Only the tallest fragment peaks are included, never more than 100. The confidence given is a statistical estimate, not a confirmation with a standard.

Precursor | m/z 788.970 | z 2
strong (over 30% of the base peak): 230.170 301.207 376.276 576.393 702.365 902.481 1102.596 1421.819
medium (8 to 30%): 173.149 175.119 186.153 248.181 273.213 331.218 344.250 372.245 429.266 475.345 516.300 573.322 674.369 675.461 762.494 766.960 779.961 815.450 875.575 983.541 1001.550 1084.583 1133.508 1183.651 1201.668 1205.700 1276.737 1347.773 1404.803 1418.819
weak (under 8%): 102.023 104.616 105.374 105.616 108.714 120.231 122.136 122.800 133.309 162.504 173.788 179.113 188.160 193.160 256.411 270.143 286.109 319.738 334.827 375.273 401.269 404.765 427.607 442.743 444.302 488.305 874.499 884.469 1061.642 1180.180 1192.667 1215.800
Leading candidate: (tmt)-AAGSGELSVTVK(tmt) - confident
Modifications: a TMT 6/10/11-plex tag on the N-terminus and a TMT 6/10/11-plex tag on K12
Intensity explained: 72%
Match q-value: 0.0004
Protein: Filamin B (FLNB, A0A8C0PEU4)
Residues: 481-492
Neutral mass: 1575.925 Da
Fragment ions: 230.170: whole tag; 376.276: y1; 902.481: b8; 576.393: y3; 301.207: b1; 702.365: b6; 1102.596: b10; 762.494: y5; 273.213: a1; 815.450: b7; 475.345: y2; 372.245: b2; 1001.550: b9; 1276.737: y11; 779.961: precursor-H2O^2; 1205.700: y10; 983.541: b9-H2O; 674.369: a6; 675.461: y4; 875.575: y6; 573.322: b5; 516.300: b4; 1201.668: b11; 1183.651: b11-H2O; 344.250: a2; 429.266: b3; 1084.583: b10-H2O; 1061.642: y8; 884.469: b8-H2O; 488.305: a4; 401.269: a3

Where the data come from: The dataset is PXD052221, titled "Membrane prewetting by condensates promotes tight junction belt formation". The origin of the sample is Canis lupus familiaris. Recorded for this sample: strain: MDCK-II. Enzyme used for proteolysis: trypsin. Recorded on Orbitrap Fusion Lumos.